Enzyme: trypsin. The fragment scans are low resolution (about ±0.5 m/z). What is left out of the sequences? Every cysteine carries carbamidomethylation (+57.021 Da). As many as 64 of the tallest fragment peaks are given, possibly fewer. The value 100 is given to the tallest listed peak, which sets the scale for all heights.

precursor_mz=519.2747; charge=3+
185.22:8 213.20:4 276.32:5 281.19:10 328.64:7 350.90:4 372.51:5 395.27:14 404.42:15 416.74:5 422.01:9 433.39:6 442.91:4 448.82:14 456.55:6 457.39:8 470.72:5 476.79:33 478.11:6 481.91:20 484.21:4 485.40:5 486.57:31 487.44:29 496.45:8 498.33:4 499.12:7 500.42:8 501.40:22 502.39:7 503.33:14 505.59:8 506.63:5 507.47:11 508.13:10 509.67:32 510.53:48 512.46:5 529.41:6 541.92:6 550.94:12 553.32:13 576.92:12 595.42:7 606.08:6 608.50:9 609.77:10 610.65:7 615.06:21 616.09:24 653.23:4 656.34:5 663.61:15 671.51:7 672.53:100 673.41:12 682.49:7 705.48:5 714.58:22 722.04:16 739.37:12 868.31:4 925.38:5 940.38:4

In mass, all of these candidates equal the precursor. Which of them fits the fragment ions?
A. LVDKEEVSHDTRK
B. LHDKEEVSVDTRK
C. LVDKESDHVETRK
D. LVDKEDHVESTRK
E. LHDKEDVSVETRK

A, LVDKEEVSHDTRK. The number of matched b and y ions is 15 for A, 6 for B, 13 for C, 12 for D and 7 for E.

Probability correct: 0.99
What each peak is: 185.22 [a(2)]; 213.20 [b(2)]; 404.42 [y(3) or y(10)-H2O³⁺]; 422.01 [y(7)²⁺]; 448.82 [y(11)³⁺]; 481.91 [y(12)³⁺]; 486.57 [y(8)²⁺]; 510.53 [b(9)-H2O²⁺]; 550.94 [y(9)²⁺]; 576.92 [b(10)²⁺]; 615.06 [y(10)²⁺]; 656.34 [y(5)]; 672.53 [y(11)²⁺]; 705.48 [b(12)²⁺]; 722.04 [y(12)²⁺]